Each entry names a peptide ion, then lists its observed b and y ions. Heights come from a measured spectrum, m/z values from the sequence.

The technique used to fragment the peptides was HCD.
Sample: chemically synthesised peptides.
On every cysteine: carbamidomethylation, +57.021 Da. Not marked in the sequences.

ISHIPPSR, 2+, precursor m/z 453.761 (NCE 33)
175.119 15 y1
201.123 1 b2
274.663 14 b5++
323.190 100 b6++
338.182 1 b3
451.266 4 b4
548.319 70 b5
645.372 99 b6

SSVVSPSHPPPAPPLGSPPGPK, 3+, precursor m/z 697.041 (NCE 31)
147.113 4 y1
175.071 9 b2
244.166 6 y2
274.140 25 b3
301.187 1 y3
373.208 9 b4
398.240 3 y4
425.245 21 y9++
460.240 5 b5
473.771 100 y10++
488.248 5 b10++
495.293 17 y5
557.293 1 b6
572.293 2 b12++
582.325 6 y6
606.343 6 y13++
620.820 3 b13++
639.346 14 y7
644.325 2 b7
654.869 28 y14++
723.399 3 y15++
752.430 12 y8
766.915 1 y16++
781.384 13 b8
797.915 1 b17++
815.441 5 y17++
849.483 35 y9
858.957 18 y18++
878.437 2 b9
894.968 1 b19++
908.491 14 y19++
946.536 13 y10
958.025 4 y20++
975.489 1 b10
1017.573 1 y11
1072.542 2 b11
1114.625 5 y12
1143.579 29 b12
1211.678 8 y13
1308.731 25 y14
1445.790 1 y15
1507.790 1 b16
1532.822 1 y16

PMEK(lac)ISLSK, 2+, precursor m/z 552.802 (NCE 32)
147.113 47 y1
229.101 65 b2
234.145 44 y2
347.229 14 y3
358.143 15 b3
374.234 2 y6++
379.691 4 b6++
434.261 26 y4
436.233 100 b7++
479.749 1 b8++
504.276 3 y8++
547.345 24 y5
558.259 25 b4
671.343 8 b5
747.461 24 y6
758.375 7 b6
871.459 1 b7
876.504 59 y7
958.491 1 b8
1007.544 49 y8

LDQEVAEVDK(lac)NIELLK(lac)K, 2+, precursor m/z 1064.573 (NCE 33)
147.113 30 y1
229.118 37 b2
347.229 95 y2
357.177 100 b3
460.313 55 y3
486.219 76 b4
573.397 56 y4
585.288 25 b5
702.440 48 y5
929.567 30 y7
1129.683 26 y8
1244.710 69 y9
1343.778 48 y10
1472.821 48 y11
1543.858 64 y12

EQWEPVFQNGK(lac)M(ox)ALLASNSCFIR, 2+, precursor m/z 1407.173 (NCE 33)
175.119 57 y1
258.108 100 b2
288.203 14 y2
444.188 28 b3
573.230 20 b4
769.352 14 b6
916.420 10 b7

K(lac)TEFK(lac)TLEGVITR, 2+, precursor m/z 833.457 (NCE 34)
175.119 100 y1
276.167 16 y2
302.171 56 b2
389.251 24 y3
431.214 45 b3
545.341 56 y5
578.282 14 b4
674.383 36 y6
787.467 39 y7
888.515 84 y8
1088.631 38 y9
1235.699 20 y10
1277.662 31 b10
1364.742 47 y11

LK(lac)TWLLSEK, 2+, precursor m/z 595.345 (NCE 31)
147.113 43 y1
276.155 7 y2
314.207 76 b2
357.713 2 b5++
363.187 39 y3
415.255 22 b3
438.745 2 y7++
457.771 1 b7++
476.271 44 y4
538.803 3 y8++
589.356 27 y5
601.334 6 b4
714.419 2 b5
775.435 32 y6
876.483 100 y7
1043.577 5 b8
1076.599 37 y8

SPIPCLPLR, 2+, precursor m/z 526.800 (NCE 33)
175.119 12 y1
185.092 26 b2
288.203 8 y2
298.176 7 b3
378.215 21 y6++
385.256 5 y3
434.757 2 y7++
498.340 5 y4
658.370 8 y5
755.423 100 y6
868.507 8 y7

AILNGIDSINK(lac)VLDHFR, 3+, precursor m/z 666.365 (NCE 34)
175.119 30 y1
185.128 92 b2
298.213 9 b3
322.187 27 y2
412.255 11 b4
459.246 78 y3
550.796 15 y8++
574.273 50 y4
582.361 4 b6
607.338 8 y9++
650.854 15 y10++
687.357 76 y5
708.367 34 y11++
764.910 6 y12++
786.426 63 y6
793.420 20 y13++
850.442 31 y14++
906.984 7 y15++
986.542 39 y7
1100.585 100 y8
1213.669 14 y9
1300.701 33 y10
1415.728 58 y11
1585.833 4 y13

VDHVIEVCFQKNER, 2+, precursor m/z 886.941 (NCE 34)
175.119 100 y1
215.103 8 b2
304.162 26 y2
352.162 24 b3
418.204 30 y3
451.230 59 b4
564.314 41 b5
693.357 33 b6